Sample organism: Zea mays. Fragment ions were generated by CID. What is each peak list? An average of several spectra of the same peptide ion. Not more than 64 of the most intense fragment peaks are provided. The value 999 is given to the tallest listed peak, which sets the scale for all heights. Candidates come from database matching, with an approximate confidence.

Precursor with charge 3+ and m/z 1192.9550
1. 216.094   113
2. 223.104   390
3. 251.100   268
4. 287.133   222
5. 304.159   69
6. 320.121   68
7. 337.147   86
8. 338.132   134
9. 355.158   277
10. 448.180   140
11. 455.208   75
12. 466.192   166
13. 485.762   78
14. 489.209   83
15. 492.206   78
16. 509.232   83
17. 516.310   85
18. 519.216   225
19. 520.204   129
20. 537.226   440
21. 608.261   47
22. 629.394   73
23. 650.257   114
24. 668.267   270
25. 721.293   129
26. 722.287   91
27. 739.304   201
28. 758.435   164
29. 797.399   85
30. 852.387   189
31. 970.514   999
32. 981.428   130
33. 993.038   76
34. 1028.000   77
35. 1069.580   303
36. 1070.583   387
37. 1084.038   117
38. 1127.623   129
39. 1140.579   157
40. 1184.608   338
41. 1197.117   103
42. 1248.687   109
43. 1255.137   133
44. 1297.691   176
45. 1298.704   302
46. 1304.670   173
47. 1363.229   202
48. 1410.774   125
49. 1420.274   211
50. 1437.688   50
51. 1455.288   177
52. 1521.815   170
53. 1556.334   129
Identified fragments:
ion	m/z
y2 +ER	304.16
y4 +LV	516.31
y5 +L	629.39
y6 +E	758.44
y8 +PD	970.51
y8(2+)	485.76
y9 +V	1069.58
y10 +D	1184.61
y11 +L	1297.69
y12 +L	1410.77
y18(2+)	1070.58
y22(2+)	1298.70
y23(2+) +E	1363.23
y25(2+) +AL	1455.29
y27(2+) +AM	1556.33
b2 +SY	251.10
b3 +S	338.13
b4 +Q	466.19
b5 +A	537.23
b6 +M	668.27
b7 +A	739.30
b8 +L	852.39
b9 +E	981.43
b13	1437.69
b14(2+) +R	797.40
b19(2+)	1084.04
b20(2+) +L	1140.58
b21(2+) +L	1197.12
y2-17	287.13
b3-18	320.12
b4-18	448.18
b5-18	519.22
b5-17	520.20
b6-18	650.26
b7-18	721.29
a2	223.10
a5	509.23
internal SQ	216.09
internal PDEL	455.21
b7-18+i	722.29
Likeliest peptide: SYSQAMALETLEIRPDTFILLDVPDELLVER
Confidence: secure
Could also be: none close
Modifications: none
Formula: C160H258N38O52S
Bond coverage: 19 of 30
Source protein: Adenylate kinase, chloroplastic (ADK1, P43188)
Location: 95-125
Organism: Zea mays
Stretches of unproven order: S1-Y2, T10-I13, P15-I19, P24-D25, L28-V29, E30-R31